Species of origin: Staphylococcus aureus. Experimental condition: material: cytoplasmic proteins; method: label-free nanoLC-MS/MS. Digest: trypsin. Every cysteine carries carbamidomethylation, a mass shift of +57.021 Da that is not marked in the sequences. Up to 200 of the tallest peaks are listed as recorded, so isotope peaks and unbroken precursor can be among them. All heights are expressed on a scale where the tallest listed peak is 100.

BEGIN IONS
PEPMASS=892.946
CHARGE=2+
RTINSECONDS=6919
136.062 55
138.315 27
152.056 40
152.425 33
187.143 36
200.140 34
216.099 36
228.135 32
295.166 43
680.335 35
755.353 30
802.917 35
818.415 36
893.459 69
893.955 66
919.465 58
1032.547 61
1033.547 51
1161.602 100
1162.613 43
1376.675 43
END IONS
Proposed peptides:
#1 QRIEQYTLENTNIY | 90%
Theoretical neutral mass: 1783.8741 Da | Precursor neutral mass: 1783.877 Da
Peaks accounted for: 295.17 y2, 818.42 b6, 919.47 b7, 1032.55 b8, 1376.68 b11, 680.34 b11-NH3++, 200.14 int NI-CO, 216.10 int NT, 228.14 int NI, 1033.55 b8 isotope